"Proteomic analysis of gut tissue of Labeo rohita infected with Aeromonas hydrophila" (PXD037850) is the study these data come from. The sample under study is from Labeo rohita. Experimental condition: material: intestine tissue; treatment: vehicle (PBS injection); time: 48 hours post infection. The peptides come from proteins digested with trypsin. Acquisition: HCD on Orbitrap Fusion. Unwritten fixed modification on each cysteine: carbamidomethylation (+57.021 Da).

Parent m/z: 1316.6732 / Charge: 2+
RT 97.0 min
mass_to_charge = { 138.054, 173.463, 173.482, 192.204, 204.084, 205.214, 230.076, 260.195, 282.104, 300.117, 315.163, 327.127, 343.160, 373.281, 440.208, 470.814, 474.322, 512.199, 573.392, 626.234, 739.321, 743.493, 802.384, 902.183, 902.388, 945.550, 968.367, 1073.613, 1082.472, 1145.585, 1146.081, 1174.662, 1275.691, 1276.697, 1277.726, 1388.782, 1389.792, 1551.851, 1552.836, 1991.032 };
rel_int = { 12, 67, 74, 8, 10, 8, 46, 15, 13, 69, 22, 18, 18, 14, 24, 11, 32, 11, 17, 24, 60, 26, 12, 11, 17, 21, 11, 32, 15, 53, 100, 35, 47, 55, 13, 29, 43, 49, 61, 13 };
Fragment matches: 260.195 -> y2+ +LK, 373.281 -> y3+ +I, 474.322 -> y4+ +T, 573.392 -> y5+ +V, 743.493 -> y7+ +GI, 945.550 -> y9+ +SD, 1073.613 -> y11+ +GA, 1174.662 -> y12+ +T, 1275.691 -> y13+ +T, 1388.782 -> y14+ +L, 1551.851 -> y15+ +Y, 1991.032 -> y19+, 1145.585 -> y22++ +PSD, 230.076 -> b3+ +DGG, 343.160 -> b4+ +I, 440.208 -> b5+ +P, 739.321 -> b8+ +SDP, 315.163 -> a4+, 282.104 -> internal PSD-H2O, 300.117 -> internal PSD, 327.127 -> internal PDN, 626.234 -> internal PSDPDN, 1146.081 -> y22++ iso1, 1276.697 -> y13+ iso1, 1389.792 -> y14+ iso1
Peptide: DGGIPSDPDNIYLTTGASDGIVTILK [99%]
Elemental formula: C115H186N28O42
Calculated monoisotopic mass: 2631.3279 Da
Mass error: +1.5 ppm
Intensity explained: 72%
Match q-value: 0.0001